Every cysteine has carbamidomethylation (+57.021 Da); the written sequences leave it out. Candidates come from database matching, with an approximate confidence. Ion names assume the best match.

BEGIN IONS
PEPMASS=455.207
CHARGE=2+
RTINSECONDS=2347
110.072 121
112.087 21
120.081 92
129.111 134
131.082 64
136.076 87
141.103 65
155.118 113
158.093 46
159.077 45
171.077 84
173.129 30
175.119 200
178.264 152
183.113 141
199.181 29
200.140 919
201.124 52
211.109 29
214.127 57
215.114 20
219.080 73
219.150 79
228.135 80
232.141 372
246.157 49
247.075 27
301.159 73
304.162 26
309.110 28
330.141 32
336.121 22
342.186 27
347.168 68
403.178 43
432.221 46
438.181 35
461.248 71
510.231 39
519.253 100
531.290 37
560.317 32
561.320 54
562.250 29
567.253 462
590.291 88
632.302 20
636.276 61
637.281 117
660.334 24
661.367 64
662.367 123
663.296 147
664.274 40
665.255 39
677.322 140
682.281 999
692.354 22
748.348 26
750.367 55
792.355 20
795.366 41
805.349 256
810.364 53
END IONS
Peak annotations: y1 175.12 | y2 232.14 | y3 347.17 | y4 510.23 | y5 567.25 | y6 682.28 | y7 795.37 | b2 228.14 | y1-17 158.09 | y2-17 215.11 | y3-17 330.14 | y6-18 664.27 | y6-17 665.26 | b2-17 211.11 | a2 200.14 | int(DGY) 336.12 | R-17 immonium 112.09 | Y immonium 136.08
Matches:
- NIDGYN(deam)GR (99%)
Modified residues: deamidation on N6; Molecular formula: C37H56N12O15; Share of listed intensity explained: 52%; Bonds covered: 7 of 7; Observed mass: 908.399 Da

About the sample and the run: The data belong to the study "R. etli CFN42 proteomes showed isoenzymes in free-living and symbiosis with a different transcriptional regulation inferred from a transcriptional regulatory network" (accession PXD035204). Species of origin: Rhizobium etli CFN 42. Cells lysed in urea/CHAPS, reduced, alkylated with IAA, ethanol-precipitated, lysines chemically acetylated, trypsin-digested, SDC removed; nano-LC-MS/MS on Orbitrap, MaxQuant label-free identification. Digestion was done with trypsin. Mass spectrometer LTQ, fragmentation HCD.